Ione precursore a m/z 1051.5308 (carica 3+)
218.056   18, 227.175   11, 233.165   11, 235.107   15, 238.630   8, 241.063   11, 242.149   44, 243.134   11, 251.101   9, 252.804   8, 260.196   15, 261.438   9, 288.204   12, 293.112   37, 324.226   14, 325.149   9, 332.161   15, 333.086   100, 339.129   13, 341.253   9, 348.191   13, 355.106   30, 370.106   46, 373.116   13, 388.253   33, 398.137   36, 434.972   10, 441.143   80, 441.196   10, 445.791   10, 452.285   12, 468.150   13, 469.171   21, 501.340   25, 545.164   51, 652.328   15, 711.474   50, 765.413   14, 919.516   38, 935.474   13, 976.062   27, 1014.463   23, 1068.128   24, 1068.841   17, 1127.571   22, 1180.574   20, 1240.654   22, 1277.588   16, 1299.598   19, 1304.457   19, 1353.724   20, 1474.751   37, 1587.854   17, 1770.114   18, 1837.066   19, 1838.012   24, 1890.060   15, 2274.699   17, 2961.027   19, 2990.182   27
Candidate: ETC[+57.0215]GDYEYALLSLVQAERDDIPILQLK - good, 90%
Monoisotopic mass: 3151.5747 Da
Precursor mass error: -1.3 ppm
Explained intensity: 34%
Peak identities:
ion	m/z
y2	260.20
y3	388.25
y4	501.34
y6	711.47
y16	1838.01
y16++	919.52
y17++	976.06
y19++	1068.13
b3-H2O	373.12
b5-H2O	545.16
internal IPI	324.23
internal C[+57.0215]GD	333.09
internal YAL	348.19
internal DDIP	441.20
internal PILQ	452.29

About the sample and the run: The sample is from Schistosoma mansoni. The sample: material: male posterior third (back end); time: adult, 45 days after mouse infection; sex: male. Protease: trypsin.